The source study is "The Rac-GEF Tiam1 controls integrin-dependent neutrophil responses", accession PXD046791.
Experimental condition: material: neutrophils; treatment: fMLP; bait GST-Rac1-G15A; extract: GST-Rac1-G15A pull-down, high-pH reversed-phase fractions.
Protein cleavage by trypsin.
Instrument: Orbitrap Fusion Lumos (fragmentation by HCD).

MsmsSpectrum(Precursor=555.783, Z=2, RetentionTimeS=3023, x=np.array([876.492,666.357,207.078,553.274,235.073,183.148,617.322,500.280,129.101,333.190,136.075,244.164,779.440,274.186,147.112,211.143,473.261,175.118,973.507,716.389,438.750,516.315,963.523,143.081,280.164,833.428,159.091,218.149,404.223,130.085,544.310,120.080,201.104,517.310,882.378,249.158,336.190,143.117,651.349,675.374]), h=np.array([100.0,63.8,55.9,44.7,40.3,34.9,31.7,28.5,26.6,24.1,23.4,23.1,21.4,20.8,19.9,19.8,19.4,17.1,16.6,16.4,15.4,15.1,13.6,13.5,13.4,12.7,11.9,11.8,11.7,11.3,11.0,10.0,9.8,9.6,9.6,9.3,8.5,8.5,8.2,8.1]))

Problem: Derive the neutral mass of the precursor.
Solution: Evaluating 2 × (m/z − 1.00728) gives 1109.551 Da.

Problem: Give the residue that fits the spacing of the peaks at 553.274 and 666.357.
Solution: The observed gap, 113.083, agrees with the residue mass of leucine or isoleucine (L/I), 113.084.

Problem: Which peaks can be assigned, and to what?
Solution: 129.101 y(1)-H2O, 130.085 y(1)-NH3, 136.075 imm(Y), 147.112 y(1), 159.091 imm(W), 183.148 internal PI-CO, 207.078 a(2), 211.143 internal PI, 235.073 b(2), 333.190 y(2), 438.750 y(7)^2, 473.261 y(8)-H2O^2, 544.310 internal PILGY, 553.274 y(4), 666.357 y(5), 779.440 y(6), 876.492 y(7), 963.523 y(8)

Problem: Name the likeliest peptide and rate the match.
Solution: M(+15.99)SPILGYWK
Match confidence: 99%